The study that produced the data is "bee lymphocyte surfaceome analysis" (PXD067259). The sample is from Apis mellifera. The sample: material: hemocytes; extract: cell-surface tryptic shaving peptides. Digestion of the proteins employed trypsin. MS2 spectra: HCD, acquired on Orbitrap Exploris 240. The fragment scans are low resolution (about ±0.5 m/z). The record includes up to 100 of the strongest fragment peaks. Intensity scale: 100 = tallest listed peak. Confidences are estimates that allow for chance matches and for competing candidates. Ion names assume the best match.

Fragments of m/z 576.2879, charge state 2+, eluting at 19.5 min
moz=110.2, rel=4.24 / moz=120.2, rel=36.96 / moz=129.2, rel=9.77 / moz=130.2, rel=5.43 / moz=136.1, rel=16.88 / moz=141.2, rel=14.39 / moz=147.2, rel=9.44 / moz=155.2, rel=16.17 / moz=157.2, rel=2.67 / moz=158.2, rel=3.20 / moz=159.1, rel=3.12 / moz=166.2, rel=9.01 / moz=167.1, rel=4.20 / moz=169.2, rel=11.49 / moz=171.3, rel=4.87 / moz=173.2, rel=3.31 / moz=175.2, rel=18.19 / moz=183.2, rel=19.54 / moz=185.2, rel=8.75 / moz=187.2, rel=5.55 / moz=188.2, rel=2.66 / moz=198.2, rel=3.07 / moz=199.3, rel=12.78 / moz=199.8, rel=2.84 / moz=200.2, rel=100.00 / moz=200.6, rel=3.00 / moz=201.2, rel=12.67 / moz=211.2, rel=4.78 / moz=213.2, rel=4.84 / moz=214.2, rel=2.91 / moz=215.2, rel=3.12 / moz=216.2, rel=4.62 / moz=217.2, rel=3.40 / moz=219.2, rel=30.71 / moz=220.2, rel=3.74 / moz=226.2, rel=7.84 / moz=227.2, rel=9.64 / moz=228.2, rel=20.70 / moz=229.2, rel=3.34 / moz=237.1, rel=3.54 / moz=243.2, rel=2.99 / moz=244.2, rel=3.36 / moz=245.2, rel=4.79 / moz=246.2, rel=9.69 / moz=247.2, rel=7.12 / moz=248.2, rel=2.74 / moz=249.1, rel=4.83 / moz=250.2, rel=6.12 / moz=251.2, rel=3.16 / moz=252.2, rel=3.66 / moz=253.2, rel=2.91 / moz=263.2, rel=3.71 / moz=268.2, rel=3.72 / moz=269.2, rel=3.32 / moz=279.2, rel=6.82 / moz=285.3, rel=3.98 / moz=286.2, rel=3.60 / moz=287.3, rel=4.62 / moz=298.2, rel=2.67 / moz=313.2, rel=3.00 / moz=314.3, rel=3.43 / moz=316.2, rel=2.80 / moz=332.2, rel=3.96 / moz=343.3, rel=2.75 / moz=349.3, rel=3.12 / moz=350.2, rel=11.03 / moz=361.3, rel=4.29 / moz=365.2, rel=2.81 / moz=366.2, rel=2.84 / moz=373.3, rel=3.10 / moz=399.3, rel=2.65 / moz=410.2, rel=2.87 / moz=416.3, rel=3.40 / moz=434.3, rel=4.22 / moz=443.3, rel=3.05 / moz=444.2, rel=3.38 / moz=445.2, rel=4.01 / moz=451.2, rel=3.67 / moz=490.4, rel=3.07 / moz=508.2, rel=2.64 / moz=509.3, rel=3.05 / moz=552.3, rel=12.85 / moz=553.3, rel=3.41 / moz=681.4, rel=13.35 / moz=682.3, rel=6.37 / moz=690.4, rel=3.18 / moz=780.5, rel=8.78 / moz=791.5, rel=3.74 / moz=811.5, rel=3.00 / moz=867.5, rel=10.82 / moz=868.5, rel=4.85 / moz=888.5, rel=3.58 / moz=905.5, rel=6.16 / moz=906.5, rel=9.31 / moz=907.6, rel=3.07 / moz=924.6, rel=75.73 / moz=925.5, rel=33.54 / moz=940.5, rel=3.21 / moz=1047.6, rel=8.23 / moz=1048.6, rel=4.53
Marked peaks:
  175.2 y1
  451.2 y3
  552.3 y4
  681.4 y5
  780.5 y6
  867.5 y7
  924.6 y8
  228.2 b2
  285.3 b3
  157.2 y1-H2O
  158.2 y1-NH3
  287.3 y2-NH3
  906.5 y8-H2O
  211.2 b2-NH3
  268.2 b3-NH3
  200.2 a2
  120.2 imm. F
  553.3 y4 M+1
  682.3 y5 M+1
  868.5 y7 M+1
  925.5 y8 M+1
Top candidate: NIGSVETFER
Estimated probability: 99%
Next best: none close
Modifications: none
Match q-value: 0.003
Protein's organism: Apis mellifera
Specificity: one end was not made by the enzyme